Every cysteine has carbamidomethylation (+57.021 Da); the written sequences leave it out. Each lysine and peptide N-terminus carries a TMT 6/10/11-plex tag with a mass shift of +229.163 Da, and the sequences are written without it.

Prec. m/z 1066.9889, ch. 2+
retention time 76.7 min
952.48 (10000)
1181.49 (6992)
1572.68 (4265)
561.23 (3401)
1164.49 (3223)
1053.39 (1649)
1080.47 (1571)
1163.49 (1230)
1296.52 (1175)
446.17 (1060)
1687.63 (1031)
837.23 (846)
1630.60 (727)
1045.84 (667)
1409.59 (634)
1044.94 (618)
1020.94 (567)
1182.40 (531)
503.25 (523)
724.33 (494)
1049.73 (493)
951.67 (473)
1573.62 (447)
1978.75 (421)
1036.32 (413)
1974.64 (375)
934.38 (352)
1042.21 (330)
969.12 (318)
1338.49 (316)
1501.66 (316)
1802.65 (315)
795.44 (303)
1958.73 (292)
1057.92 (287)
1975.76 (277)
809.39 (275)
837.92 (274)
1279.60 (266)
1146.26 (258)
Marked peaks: none made
Suggested sequence: not identified

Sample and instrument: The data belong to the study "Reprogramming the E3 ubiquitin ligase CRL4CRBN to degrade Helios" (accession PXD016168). In terms of species, the sample is from Homo sapiens. Experimental condition: run type: fraction series; strain: Jurkat; material: cells; health: T-cell acute lymphoblastic leukemia cell line; time: 4 hours; tmt channels: vehicle (DMSO) x3, ALV1 1 µM, ALV2 1 µM; fraction: 4. enzyme=trypsin. MS instrument: Orbitrap Fusion Lumos | fragmentation: CID. Expect fragment mass errors of up to 0.5 m/z.